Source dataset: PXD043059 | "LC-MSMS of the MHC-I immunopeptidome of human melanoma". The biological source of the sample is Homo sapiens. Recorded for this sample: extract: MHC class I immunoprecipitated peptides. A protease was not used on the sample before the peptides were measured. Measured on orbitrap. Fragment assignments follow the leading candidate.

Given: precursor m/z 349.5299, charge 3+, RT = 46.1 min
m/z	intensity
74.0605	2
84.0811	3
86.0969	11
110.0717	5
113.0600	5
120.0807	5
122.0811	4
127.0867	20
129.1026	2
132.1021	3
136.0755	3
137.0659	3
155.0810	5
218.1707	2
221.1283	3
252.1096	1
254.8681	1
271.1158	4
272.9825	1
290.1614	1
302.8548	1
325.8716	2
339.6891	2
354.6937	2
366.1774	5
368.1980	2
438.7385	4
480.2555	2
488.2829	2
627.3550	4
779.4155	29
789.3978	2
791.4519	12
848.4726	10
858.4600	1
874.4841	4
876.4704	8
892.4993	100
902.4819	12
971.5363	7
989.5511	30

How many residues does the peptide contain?
9 residues.

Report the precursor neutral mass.
Computed: 1045.568 Da. Method: (m/z − 1.00728) × 3.

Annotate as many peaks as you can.
132.1021 = y1 +L, 488.2829 = y4 +ERA, 791.4519 = y6 +FR, 892.4993 = y7 +T, 989.5511 = y8 +P, 155.0810 = b2 +GP, 627.3550 = y5-NH3, 874.4841 = y7-H2O, 971.5363 = y8-H2O, 127.0867 = a2, 74.0605 = immonium T, 86.0969 = immonium L/I, 120.0807 = immonium F

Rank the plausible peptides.
1. GPTFRERAL (99%)

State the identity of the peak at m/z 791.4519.
m/z 791.4519 is identified as y6, representing the last 6 residues (FRERAL), charge 1+.